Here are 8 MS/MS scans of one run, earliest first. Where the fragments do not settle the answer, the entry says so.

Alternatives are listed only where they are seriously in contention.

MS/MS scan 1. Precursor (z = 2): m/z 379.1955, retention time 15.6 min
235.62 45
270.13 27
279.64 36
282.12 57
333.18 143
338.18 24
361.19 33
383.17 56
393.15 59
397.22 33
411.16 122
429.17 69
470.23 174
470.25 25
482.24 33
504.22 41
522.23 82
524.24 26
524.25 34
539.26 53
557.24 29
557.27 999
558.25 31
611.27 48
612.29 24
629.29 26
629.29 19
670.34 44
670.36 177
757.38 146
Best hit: SLSHGEK
Match probability: 99%
Precursor error: -0.2 ppm; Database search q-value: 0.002; Specificity: one end was not made by the enzyme; Order not fixed by the main ion series: none
Ions assigned: 557.27 y5; 670.36 y6; 470.23 y4; 757.38 precursor; 333.18 y3; 411.16 int SHGE; 282.12 int SHG; 539.26 y5-H2O; 611.27 b6; 235.62 y4²⁺; 482.24 b5; 270.13 y5-H2O²⁺; 338.18 int LSH

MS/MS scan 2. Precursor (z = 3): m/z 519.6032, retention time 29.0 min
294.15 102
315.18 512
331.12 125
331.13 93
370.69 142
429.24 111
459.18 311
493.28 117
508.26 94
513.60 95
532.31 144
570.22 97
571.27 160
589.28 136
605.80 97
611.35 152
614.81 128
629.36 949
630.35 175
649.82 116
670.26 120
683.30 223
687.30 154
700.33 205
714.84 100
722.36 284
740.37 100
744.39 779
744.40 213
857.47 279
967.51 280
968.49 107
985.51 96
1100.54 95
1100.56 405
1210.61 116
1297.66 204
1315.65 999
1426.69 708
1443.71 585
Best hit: IQSQDQIDPK(cam)AEK
Match probability: 60%
Also possible: IQSQDQIDPKAEK(cam) [5%]; IQSQDQIDPKAE(cam)K [5%]; anything else [30%]
Ions assigned for the leading candidate: 1315.65 y11; 629.36 y5; 744.39 y6; 1426.69 y12-NH3; 1443.71 y12; 315.18 y5²⁺; 1100.56 y9; 459.18 int QSQD; 722.36 y12²⁺; 967.51 y8-H2O; 857.47 y7; 683.30 b6-NH3; 700.33 b6; 1297.66 y11-H2O; 611.35 y5-H2O; 532.31 y4; 614.81 y10²⁺; 493.28 y8²⁺; 1210.61 b10; 649.82 y11-NH3²⁺; 429.24 y7²⁺; 968.49 y8-NH3; 605.80 b10²⁺; 985.51 y8; 513.60 precursor-H2O³⁺; 331.13 int SQD

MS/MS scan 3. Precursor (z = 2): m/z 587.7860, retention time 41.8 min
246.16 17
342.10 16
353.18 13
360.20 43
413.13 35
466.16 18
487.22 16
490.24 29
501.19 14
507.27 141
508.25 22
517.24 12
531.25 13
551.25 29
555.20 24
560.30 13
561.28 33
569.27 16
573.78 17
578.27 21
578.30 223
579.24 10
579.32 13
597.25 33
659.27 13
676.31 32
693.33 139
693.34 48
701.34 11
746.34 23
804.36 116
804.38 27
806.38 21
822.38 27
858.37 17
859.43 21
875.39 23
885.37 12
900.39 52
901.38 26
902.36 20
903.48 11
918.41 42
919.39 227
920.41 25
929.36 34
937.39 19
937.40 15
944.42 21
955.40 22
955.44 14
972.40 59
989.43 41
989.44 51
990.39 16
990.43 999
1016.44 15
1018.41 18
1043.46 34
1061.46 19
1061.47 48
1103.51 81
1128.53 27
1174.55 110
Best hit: AIAN(-nh3)EDAFNAR
Match probability: 40%
Also possible: anything else [60%]
Ions assigned: 990.43 y9; 919.39 y8; 578.30 y5; 507.27 y4; 693.33 y6; 804.36 y7-H2O; 1174.55 precursor; 1103.51 y10; 360.20 y3; 413.13 int AN(-nh3)ED; 561.28 y5-NH3; 597.25 b6; 676.31 y6-NH3; 490.24 y4-NH3; 822.38 y7; 901.38 y8-H2O; 902.36 y8-NH3; 246.16 y2; 342.10 int N(-nh3)ED; 353.18 b4; 579.24 b6-H2O

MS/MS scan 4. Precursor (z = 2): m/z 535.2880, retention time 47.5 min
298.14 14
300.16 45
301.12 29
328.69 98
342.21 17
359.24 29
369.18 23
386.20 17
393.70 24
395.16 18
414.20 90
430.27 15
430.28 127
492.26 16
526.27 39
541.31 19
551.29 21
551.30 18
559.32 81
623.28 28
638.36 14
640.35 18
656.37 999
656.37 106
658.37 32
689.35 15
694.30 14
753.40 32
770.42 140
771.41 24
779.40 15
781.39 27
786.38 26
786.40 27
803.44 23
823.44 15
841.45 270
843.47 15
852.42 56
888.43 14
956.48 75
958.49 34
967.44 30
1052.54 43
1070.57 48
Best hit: LDANPEALAR
Match probability: 99%
Precursor error: +4.7 ppm; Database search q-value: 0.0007; Specificity: one end was not made by the enzyme; Order not fixed by the main ion series: L8-R10
Ions assigned: 841.45 y8; 770.42 y7; 430.28 y4; 656.37 y6; 328.69 y6²⁺; 414.20 b4; 559.32 y5; 956.48 y9; 300.16 b3; 753.40 y7-NH3; 359.24 y3; 623.28 b6-NH3; 541.31 y5-H2O; 386.20 a4; 342.21 y3-NH3; 823.44 y8-H2O; 298.14 int PEA; 638.36 y6-H2O; 694.30 b7-NH3

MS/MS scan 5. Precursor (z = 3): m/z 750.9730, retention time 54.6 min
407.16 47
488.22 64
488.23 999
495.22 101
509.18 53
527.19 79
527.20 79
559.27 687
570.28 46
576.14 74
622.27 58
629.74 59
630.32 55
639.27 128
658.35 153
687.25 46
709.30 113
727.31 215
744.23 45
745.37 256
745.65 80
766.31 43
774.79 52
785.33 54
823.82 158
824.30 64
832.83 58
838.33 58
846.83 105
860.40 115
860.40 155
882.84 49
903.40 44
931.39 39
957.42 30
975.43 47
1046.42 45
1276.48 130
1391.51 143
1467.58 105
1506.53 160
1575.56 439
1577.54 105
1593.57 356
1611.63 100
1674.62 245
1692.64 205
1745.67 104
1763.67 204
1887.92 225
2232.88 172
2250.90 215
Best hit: EHEMLSGFDDDDDSVAPEDK
Match probability: 99%
Precursor error: +2.9 ppm; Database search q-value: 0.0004; Specificity: one end was not made by the enzyme; Order not fixed by the main ion series: E1-M4, P17-K20
Ions assigned: 488.23 y4; 559.27 y5; 1575.56 b14-H2O; 1593.57 b14; 745.37 y7; 1674.62 b15-H2O; 2250.90 precursor; 727.31 b6; 1692.64 b15; 1763.67 b16; 1506.53 b13; 658.35 y6; 1391.51 b12; 1276.48 b11; 860.40 y8; 709.30 b6-H2O; 846.83 b15²⁺; 1467.58 y13; 1745.67 b16-H2O; 1611.63 y15; 527.19 b4; 488.22 y9²⁺; 629.74 b11-H2O²⁺; 622.27 b5-H2O; 509.18 b4-H2O; 975.43 y9; 407.16 int SGFD; 687.25 b12-H2O²⁺; 1046.42 b9; 903.40 a8; 766.31 b7-H2O; 931.39 b8; 957.42 y9-H2O

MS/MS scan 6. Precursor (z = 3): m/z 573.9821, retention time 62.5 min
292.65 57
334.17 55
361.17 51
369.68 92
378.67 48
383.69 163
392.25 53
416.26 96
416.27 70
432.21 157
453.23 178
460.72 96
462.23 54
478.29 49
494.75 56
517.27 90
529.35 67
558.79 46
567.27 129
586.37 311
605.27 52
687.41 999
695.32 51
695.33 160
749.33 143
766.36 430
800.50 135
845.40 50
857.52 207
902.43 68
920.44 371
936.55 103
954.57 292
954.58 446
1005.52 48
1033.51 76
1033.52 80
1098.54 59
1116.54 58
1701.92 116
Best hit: W(ox)LHNQAPGITGLIQR
Match probability: 50%
Also possible: WLH(ox)NQAPGITGLIQR [25%]; anything else [25%]
Ions assigned for the leading candidate: 687.41 y6; 766.36 b6; 920.44 b8; 586.37 y5; 954.57 y9; 857.52 y8; 453.23 b3; 383.69 b6²⁺; 695.33 b5; 432.21 b7²⁺; 749.33 b6-NH3; 800.50 y7; 567.27 b4; 416.26 y3; 460.72 b8²⁺; 517.27 b9²⁺; 1033.52 b9; 902.43 b8-H2O; 529.35 y4; 845.40 b7-H2O; 1005.52 a9; 558.79 b10-H2O²⁺

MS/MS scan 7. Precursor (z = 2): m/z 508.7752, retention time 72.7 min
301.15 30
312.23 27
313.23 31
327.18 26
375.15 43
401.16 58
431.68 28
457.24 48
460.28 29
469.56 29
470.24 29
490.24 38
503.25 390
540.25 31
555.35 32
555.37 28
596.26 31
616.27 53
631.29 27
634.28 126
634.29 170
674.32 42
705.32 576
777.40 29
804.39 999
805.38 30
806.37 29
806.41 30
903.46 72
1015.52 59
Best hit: LVVAMPDGSK
Match probability: 99%
Precursor error: -1.3 ppm; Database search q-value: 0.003; Specificity: one end was not made by the enzyme; Order not fixed by the main ion series: P6-K10
Ions assigned: 804.39 y8; 705.32 y7; 503.25 y5; 634.29 y6; 903.46 y9; 312.23 b3

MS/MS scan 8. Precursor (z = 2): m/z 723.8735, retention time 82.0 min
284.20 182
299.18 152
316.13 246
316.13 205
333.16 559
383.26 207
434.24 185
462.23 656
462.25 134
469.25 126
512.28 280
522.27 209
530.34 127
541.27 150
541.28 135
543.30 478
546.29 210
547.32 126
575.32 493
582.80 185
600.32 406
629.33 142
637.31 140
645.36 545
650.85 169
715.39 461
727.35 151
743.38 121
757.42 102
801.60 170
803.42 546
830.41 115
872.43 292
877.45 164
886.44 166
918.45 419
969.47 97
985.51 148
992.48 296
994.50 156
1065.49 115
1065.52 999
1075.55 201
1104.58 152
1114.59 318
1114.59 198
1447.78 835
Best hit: NLAYIANSGPLWQ
Match probability: 99%
Precursor error: +1.5 ppm; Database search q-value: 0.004; Specificity: one end was not made by the enzyme; Order not fixed by the main ion series: N1-A3, A6-S8, P10-L11, W12-Q13
Ions assigned: 462.23 b4; 333.16 y2; 575.32 b5; 543.30 y4; 600.32 y5; 872.43 y8; 316.13 y2-NH3; 1114.59 b11; 434.24 a4; 886.44 b9-H2O; 299.18 b3; 985.51 y9; 629.33 b6-NH3; 743.38 b7-NH3; 830.41 b8-NH3

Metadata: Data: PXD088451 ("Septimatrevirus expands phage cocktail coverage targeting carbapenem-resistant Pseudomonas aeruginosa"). Septimatrevirus and Pbunavirus phages were isolated and characterized for host range against carbapenem-resistant Pseudomonas aeruginosa, cytotoxicity and cocktail stability. Proteomics was used to characterize a purified phage preparation (virion proteins); a single run is deposited. Proteolysis was carried out with trypsin. Mass spectrometer used: timsTOF HT.